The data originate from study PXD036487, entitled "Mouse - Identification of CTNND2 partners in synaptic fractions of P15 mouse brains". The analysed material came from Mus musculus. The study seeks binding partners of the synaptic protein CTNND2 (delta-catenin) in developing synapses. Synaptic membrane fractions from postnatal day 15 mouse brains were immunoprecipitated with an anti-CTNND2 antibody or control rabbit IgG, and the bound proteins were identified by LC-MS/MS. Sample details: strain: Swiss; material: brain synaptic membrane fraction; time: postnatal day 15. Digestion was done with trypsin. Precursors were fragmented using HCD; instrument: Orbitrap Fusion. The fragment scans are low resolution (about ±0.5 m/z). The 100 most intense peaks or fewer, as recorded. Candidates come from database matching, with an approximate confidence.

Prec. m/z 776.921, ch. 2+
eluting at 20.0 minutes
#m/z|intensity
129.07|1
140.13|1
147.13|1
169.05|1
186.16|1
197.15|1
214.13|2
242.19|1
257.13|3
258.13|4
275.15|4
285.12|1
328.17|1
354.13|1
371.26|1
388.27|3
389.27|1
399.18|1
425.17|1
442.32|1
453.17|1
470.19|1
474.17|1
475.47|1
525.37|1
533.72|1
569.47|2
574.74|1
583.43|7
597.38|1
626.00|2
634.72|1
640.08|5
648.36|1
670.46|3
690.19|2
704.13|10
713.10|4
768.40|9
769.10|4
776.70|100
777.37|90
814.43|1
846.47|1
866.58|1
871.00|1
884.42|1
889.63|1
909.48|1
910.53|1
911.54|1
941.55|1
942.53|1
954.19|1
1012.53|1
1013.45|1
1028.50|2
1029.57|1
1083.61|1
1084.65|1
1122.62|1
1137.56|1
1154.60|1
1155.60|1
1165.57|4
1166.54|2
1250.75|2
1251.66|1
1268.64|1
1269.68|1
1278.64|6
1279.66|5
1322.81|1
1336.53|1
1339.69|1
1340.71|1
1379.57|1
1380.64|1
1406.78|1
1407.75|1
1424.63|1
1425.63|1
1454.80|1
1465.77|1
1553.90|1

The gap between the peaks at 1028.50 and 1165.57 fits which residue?
The residue mass of histidine (H) is 137.06, which matches the gap of 137.07.

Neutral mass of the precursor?
Computed: 1551.827 Da. Method: (m/z − 1.00728) × 2.

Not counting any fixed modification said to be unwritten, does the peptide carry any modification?
None to report.

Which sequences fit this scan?
VNANAAARPYHIQK, high

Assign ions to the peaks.
704.13: b13++; 583.43: b11++; 1278.64: b12; 640.08: b12++; 1279.66: b12 M+1; 275.15: y2; 1165.57: b11; 258.13: y2-NH3; 670.46: y12++; 388.27: y3; 1166.54: b11 M+1; 214.13: b2; 1028.50: b10; 1083.61: y9; 1012.53: y8; 1084.65: y9 M+1; 525.37: y4; 285.12: b3; 1029.57: b10 M+1; 399.18: b4; 1154.60: y10; 1268.64: y11; 470.19: b5; 1269.68: y11 M+1; 129.07: y1-H2O; 186.16: a2; 941.55: y7; 1155.60: y10 M+1; 147.13: y1; 1339.69: y12; 389.27: y3 M+1; 1013.45: y8 M+1; 453.17: b5-NH3; 442.32: a5; 197.15: b2-NH3; 1406.78: b13; 1407.75: b13 M+1

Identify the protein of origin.
Long-chain-fatty-acid--CoA ligase ACSBG1 (Acsbg1, Q99PU5), residues 665 to 678.

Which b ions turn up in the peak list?
b2, b3, b4, b5, b10, b11, b12 and b13.

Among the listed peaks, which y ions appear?
y1, y2, y3, y4, y7, y8, y9, y10, y11 and y12.

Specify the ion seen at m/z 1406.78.
Ion: b13. m/z: 1406.78. Corresponds to the first 13 residues (VNANAAARPYHIQ), charge 1+.